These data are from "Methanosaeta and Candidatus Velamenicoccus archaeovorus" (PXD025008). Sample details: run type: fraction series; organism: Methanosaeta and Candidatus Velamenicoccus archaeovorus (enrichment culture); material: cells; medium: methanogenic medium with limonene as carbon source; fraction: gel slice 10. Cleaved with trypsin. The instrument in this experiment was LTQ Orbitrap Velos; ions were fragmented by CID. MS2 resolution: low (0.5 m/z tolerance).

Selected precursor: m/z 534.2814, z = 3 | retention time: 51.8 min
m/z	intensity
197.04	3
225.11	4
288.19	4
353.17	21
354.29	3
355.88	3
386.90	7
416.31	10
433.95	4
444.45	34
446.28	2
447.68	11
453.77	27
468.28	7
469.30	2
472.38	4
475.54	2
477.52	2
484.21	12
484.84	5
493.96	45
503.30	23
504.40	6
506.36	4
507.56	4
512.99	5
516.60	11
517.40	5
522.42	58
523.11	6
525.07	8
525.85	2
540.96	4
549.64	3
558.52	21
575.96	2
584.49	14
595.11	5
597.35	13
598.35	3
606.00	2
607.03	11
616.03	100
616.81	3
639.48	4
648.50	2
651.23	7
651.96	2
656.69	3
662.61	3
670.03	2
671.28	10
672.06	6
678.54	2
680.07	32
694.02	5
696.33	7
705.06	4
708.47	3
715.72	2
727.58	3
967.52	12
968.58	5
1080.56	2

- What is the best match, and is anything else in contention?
  ELQDEVDRLSQIR 99%

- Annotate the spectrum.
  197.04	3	?
225.11	4	b2-H2O
288.19	4	y2
353.17	21	b3-H2O
354.29	3	b3-H2O isotope
355.88	3	?
386.90	7	y6++
416.31	10	y3
433.95	4	?
444.45	34	y7++
446.28	2	?
447.68	11	y11-H2O+++
453.77	27	y11+++
468.28	7	b4-H2O
469.30	2	b4-H2O isotope
472.38	4	?
475.54	2	?
477.52	2	?
484.21	12	b8-H2O++
484.84	5	?
493.96	45	y8++
503.30	23	y4
504.40	6	y4 isotope
506.36	4	?
507.56	4	?
512.99	5	?
516.60	11	?
517.40	5	?
522.42	58	?
523.11	6	?
525.07	8	?
525.85	2	?
540.96	4	?
549.64	3	?
558.52	21	y9++
575.96	2	?
584.49	14	b10-H2O++
595.11	5	?
597.35	13	b5-H2O
598.35	3	?
606.00	2	?
607.03	11	y10-H2O++
616.03	100	y10++
616.81	3	?
639.48	4	?
648.50	2	?
651.23	7	?
651.96	2	?
656.69	3	?
662.61	3	?
670.03	2	?
671.28	10	y11-H2O++ or y11-NH3++
672.06	6	?
678.54	2	?
680.07	32	y11++
694.02	5	?
696.33	7	b6-H2O
705.06	4	?
708.47	3	?
715.72	2	?
727.58	3	?
967.52	12	b8-H2O
968.58	5	b8-H2O isotope
1080.56	2	b9-H2O